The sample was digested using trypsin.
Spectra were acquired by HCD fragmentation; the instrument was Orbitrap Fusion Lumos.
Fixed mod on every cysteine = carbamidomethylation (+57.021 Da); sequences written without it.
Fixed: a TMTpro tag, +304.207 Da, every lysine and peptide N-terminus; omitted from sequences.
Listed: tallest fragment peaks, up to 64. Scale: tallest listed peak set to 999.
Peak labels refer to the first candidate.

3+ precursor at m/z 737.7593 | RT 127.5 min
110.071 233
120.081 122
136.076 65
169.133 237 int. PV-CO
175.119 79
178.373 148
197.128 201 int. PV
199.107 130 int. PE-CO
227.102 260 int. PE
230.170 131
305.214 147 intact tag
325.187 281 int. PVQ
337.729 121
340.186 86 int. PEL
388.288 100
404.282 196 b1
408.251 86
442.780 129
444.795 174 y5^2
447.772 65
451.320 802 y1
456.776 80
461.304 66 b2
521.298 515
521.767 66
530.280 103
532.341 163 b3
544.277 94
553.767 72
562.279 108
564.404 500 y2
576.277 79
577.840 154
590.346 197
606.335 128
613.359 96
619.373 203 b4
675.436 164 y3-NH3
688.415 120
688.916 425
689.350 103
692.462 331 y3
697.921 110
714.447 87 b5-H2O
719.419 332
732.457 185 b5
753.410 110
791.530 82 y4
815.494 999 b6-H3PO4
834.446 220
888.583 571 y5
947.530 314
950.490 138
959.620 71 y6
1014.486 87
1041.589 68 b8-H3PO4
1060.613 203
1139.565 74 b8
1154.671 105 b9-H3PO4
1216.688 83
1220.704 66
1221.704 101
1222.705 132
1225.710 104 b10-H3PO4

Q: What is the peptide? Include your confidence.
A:
- VGASLT(ph)PELAPVQIK (confidence 99%)
Apparently also in the isolation window: VADYM(ox)NHLIDIGVAGFR (3+, m/z 737.72): 175.119 = y1, 590.346 = b3, 606.335 = y6, 719.419 = y7, 753.410 = b4, 834.446 = y8, 947.530 = y9, 1014.486 = b6, 1060.613 = y10